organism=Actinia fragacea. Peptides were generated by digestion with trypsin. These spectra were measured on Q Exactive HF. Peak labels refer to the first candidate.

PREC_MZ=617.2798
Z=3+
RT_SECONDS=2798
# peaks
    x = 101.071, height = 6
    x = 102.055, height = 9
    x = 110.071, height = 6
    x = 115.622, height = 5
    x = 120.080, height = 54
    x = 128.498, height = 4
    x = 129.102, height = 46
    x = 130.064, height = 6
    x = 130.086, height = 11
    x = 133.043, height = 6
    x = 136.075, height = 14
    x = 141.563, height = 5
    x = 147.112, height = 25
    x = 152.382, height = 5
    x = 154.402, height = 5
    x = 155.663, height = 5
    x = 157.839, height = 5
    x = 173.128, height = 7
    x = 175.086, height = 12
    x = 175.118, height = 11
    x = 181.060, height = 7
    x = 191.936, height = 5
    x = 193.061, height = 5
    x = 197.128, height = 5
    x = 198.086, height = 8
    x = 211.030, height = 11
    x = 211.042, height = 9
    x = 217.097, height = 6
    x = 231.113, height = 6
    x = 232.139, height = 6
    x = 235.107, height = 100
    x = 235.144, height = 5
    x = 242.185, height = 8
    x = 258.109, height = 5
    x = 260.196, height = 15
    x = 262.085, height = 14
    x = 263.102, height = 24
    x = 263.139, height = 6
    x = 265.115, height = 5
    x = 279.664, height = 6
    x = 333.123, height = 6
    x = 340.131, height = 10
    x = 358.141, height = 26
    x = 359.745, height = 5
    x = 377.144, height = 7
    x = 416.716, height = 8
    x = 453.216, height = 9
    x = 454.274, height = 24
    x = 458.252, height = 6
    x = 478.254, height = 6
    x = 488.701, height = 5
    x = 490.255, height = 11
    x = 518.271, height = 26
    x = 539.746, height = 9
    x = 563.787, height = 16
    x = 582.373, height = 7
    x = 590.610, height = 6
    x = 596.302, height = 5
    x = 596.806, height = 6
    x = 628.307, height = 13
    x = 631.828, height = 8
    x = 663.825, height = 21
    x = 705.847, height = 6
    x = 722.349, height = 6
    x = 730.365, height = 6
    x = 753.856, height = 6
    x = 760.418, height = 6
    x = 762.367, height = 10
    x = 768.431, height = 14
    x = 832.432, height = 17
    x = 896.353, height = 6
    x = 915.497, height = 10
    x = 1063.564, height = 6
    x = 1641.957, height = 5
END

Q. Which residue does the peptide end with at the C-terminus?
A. Arginine [R].

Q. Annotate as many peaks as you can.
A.
  175.118 y1 +R
  518.271 y4 +PVM[Oxidation]
  832.432 y7 +GEK
  416.716 y7^2+
  490.255 y8^2+ +F
  563.787 y9^2+ +F
  628.307 y10^2+ +E
  663.825 y11^2+ +A
  263.102 b2 +DF
  377.144 b3 +N
  454.274 y4-64
  582.373 y5-64
  768.431 y7-64
  915.497 y8-64
  458.252 y8-64^2+
  631.828 y11-64^2+
  235.107 a2
  333.123 internal NM[Oxidation]A
  102.055 immonium E
  120.080 immonium F

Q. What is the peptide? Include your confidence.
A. DFNM[Oxidation]AEFFGEKPVM[Oxidation]R 0.99